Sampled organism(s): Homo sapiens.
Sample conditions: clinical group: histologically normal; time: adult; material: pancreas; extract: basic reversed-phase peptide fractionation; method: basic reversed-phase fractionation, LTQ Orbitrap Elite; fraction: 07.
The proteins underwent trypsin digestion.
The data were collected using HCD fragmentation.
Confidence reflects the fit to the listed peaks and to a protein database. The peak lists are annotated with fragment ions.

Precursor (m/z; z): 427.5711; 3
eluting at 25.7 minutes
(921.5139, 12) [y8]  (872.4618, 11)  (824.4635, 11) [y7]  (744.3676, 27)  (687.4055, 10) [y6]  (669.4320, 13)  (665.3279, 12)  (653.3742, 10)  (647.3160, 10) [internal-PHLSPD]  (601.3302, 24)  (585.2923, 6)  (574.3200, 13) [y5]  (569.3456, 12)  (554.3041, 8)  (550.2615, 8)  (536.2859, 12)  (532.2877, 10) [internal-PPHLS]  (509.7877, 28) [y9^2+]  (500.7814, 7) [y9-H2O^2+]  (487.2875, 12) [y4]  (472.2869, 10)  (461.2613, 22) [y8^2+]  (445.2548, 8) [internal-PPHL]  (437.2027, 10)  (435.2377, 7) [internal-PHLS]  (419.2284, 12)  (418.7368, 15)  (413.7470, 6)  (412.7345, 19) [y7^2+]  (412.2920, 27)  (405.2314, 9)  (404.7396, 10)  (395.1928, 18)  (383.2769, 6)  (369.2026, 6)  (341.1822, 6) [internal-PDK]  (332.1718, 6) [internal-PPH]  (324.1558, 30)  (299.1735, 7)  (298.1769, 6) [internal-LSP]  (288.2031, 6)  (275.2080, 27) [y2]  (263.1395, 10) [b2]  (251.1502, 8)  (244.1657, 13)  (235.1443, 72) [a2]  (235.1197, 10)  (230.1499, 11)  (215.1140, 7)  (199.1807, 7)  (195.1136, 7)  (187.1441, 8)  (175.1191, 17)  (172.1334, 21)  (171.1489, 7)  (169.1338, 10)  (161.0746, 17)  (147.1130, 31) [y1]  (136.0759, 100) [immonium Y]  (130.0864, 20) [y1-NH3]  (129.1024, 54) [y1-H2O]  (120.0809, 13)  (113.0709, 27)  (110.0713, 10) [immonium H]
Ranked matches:
#1 YVPPHLSPDKK 0.99
PTMs: none | Explained intensity: 51% | Bonds covered: 8 of 10 | Source protein: Poly(ADP-ribose) glycohydrolase (PARG, Q86W56) | Protein's organism: Homo sapiens | Observed mass: 1279.691 Da